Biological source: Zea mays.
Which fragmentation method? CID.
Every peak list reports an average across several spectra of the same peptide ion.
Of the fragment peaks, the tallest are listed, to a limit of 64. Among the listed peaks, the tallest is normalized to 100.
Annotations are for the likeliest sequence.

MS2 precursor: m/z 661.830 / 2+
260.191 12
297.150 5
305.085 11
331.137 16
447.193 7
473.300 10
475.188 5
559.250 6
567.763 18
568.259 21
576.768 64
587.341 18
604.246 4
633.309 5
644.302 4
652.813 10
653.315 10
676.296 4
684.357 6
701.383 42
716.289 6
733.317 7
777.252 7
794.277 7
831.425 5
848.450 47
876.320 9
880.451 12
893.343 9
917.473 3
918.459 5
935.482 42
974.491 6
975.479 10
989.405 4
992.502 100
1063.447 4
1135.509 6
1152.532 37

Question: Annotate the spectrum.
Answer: y2 +LK 260.191 | y4 +NV 473.300 | y5 +N 587.341 | y6 +N 701.383 | y7 +F 848.450 | y8 +S 935.482 | y9 +G 992.502 | y10 +C[Carbamidomethyl] 1152.532 | y10^2+ 576.768 | y11^2+ +L 633.309 | b3 +GLC[Carbamidomethyl] 331.137 | b5 +GS 475.188 | b10 1063.447 | y6-17 684.357 | y7-17 831.425 | y8-18 917.473 | y8-17 918.459 | y9-18 974.491 | y9-17 975.479 | y10-17 1135.509 | y10-18^2+ 567.763 | y10-17^2+ 568.259 | b6-18 604.246 | a5 447.193 | prec-18^2+ 652.813 | C[Carbamidomethyl]GS internal 305.085 | prec-18^2+ 13C 653.315

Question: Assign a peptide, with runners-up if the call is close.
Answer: GLC[Carbamidomethyl]GSFNNNVLK [very strong, 99%]

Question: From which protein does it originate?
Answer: ATP synthase subunit gamma, chloroplastic (P0C1M0), residues 122 to 133.

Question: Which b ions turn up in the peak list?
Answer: b3, b5 and b10.